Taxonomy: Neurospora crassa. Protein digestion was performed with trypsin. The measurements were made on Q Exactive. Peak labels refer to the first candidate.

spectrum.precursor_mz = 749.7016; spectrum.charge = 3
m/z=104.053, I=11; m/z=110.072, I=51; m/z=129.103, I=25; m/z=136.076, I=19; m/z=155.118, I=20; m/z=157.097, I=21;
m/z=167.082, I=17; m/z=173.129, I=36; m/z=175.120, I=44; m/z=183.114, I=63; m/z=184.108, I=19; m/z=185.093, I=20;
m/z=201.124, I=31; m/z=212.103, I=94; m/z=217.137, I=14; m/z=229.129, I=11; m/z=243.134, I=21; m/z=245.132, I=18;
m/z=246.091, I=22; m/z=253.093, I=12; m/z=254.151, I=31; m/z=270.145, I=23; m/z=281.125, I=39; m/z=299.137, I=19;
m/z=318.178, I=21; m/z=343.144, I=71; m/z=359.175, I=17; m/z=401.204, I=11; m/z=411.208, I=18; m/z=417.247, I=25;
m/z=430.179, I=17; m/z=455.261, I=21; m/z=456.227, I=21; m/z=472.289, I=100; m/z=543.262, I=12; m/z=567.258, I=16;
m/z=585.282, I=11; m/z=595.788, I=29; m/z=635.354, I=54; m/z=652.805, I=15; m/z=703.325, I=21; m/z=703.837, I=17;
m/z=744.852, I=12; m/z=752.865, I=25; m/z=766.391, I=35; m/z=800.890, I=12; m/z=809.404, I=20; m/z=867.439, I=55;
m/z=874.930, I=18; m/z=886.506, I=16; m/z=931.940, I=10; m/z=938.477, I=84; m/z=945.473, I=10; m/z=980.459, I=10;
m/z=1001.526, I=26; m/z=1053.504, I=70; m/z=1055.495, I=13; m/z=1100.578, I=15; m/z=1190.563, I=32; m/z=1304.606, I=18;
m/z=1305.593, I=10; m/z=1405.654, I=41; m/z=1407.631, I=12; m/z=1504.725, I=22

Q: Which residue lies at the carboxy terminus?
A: Arginine, written R.

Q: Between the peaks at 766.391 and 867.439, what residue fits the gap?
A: The residue mass of threonine (T) is 101.048, which matches the gap of 101.048.

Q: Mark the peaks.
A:
175.120 → y1 +R
472.289 → y4 +PSL
635.354 → y5 +Y
318.178 → y5^2
766.391 → y6 +M
867.439 → y7 +T
938.477 → y8 +A
1053.504 → y9 +D
1190.563 → y10 +H
595.788 → y10^2
1304.606 → y11 +N
652.805 → y11^2
1405.654 → y12 +T
703.325 → y12^2
1504.725 → y13 +V
752.865 → y13^2
809.404 → y14^2 +I
874.930 → y15^2 +M
931.940 → y16^2 +N
201.124 → b2 +LS
980.459 → b18^2
455.261 → y4-17
800.890 → y14-17^2
183.114 → b2-18
270.145 → b3-18
173.129 → a2
157.097 → int SP-28
167.082 → int SP-18
184.108 → int PN-28
185.093 → int SP
212.103 → int PN
217.137 → int MI-28
245.132 → int MI
246.091 → int NM
253.093 → int HD
281.125 → int SPN-18
299.137 → int SPN
343.144 → int PNM
359.175 → int NMI
430.179 → int SPNM
456.227 → int PNMI
104.053 → immonium M
110.072 → immonium H
136.076 → immonium Y

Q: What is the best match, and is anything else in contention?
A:
1. LSSPNMIVTNHDATMYPSLR: very strong

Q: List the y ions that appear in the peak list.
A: y1, y4, y5, y6, y7, y8, y9, y10, y11, y12, y13, y14, y15 and y16.

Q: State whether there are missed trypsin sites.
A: No, none.

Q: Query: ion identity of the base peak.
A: Identity of m/z 472.289: y4 - the last 4 residues (PSLR), charge 1+.